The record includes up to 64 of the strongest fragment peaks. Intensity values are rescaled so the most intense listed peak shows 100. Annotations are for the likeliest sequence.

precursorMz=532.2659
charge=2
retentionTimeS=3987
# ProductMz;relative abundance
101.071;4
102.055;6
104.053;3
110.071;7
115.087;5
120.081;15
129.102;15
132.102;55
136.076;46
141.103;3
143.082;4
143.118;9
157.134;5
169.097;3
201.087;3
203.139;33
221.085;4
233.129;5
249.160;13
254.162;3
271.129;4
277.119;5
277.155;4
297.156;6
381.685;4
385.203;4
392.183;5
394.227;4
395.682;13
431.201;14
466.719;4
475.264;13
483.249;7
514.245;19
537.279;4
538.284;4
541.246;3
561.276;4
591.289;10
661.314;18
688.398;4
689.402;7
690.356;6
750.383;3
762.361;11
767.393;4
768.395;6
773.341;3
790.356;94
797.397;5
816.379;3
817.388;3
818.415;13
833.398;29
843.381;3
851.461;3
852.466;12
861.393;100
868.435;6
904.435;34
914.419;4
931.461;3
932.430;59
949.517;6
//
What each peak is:
m/z 132.102: y1
m/z 203.139: y2
m/z 254.162: b2
m/z 385.203: b3
m/z 514.245: b4
m/z 661.314: b5
m/z 790.356: b6
m/z 395.682: b6 2+
m/z 861.393: b7
m/z 431.201: b7 2+
m/z 932.430: b8
m/z 466.719: b8 2+
m/z 843.381: b7-H2O
m/z 914.419: b8-H2O
m/z 762.361: a6
m/z 833.398: a7
m/z 904.435: a8
m/z 115.087: int AA-CO
m/z 143.082: int AA
m/z 201.087: int EA
m/z 277.119: int EF
m/z 102.055: E immonium
m/z 104.053: M immonium
m/z 120.081: F immonium
Peptide matches:
- RPMEFEAAL - confident, 99%
Mods: none
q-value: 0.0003
Source protein: Akirin-1 (AKIRIN1, Q9H9L7)
Order not fixed by the main ion series: R1-P2

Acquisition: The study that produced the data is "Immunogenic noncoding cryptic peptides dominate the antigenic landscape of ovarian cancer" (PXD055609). The specimen is from Homo sapiens. No protease digestion was performed before the peptides were measured. Fragment spectra were generated by HCD and measured on Orbitrap Eclipse.